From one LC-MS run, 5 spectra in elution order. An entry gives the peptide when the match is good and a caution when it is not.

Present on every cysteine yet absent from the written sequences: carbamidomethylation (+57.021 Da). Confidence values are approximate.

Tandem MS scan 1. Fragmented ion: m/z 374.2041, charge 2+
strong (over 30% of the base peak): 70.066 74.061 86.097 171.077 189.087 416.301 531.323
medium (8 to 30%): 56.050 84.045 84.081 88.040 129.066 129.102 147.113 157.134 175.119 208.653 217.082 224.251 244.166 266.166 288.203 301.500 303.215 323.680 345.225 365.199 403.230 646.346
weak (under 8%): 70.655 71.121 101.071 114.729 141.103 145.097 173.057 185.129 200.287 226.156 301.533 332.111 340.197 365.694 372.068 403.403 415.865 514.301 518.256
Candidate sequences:
#1 SEVSGLR: tentative, 45%
Assigned peaks:
m/z 175.119: y1
m/z 288.203: y2
m/z 345.225: y3
m/z 531.323: y5
m/z 266.166: y5++
m/z 217.082: b2
m/z 514.301: y5-NH3
m/z 189.087: a2
m/z 365.199: precursor-H2O++
m/z 365.694: precursor-NH3++
m/z 84.045: imm E-H2O
m/z 86.097: imm L/I

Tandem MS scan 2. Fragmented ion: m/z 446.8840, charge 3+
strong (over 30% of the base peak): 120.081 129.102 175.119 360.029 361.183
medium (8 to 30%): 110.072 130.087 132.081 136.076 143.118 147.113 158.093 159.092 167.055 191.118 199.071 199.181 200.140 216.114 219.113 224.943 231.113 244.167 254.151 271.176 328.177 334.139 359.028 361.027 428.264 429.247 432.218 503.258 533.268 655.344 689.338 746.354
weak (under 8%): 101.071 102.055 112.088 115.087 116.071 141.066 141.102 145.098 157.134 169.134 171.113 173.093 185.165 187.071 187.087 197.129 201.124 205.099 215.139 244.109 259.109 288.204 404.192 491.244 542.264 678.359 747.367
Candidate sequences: no peptide assigned

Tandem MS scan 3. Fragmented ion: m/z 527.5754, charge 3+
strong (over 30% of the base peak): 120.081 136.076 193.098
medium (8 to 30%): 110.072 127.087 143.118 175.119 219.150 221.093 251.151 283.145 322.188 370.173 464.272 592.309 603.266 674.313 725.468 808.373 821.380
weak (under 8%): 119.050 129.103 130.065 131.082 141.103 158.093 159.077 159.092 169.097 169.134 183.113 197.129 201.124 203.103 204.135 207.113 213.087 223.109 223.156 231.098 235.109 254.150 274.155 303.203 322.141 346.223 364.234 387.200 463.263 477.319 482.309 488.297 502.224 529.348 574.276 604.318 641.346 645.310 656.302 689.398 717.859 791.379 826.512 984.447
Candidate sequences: unassigned
A peptide near this m/z would explain some peaks: HLIIPDVGMDGQKR/3 at m/z 526.95, with y1 175.119, b2 251.151, b3 364.234, b4 477.319, y4 488.297, b6 689.398, y7 791.379

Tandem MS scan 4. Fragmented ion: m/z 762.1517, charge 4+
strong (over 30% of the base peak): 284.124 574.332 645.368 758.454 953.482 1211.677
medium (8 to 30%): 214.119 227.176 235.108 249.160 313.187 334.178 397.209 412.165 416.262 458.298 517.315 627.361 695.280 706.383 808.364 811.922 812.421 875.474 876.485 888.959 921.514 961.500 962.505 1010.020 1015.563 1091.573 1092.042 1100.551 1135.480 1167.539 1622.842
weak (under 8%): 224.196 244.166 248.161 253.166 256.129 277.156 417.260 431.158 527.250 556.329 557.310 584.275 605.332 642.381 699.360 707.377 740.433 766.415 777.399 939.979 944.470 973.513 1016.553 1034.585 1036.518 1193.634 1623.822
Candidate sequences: no reliable match

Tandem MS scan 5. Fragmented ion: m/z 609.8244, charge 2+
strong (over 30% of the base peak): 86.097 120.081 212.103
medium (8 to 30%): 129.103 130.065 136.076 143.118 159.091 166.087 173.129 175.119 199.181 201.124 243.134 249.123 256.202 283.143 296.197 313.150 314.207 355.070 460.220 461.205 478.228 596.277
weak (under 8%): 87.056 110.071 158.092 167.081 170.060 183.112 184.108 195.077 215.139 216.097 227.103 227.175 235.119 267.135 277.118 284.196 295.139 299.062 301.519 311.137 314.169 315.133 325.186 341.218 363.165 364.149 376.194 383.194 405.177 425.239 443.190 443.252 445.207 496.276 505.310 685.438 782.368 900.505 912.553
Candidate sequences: no confident match

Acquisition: The material is from Streptomyces peucetius subsp. caesius. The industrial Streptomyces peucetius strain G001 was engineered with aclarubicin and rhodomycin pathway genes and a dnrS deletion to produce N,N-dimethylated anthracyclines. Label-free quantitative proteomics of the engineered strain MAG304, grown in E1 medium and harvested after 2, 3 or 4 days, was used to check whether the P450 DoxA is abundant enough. The digest was prepared with trypsin. Fragmentation by HCD; spectra measured on Q Exactive HF.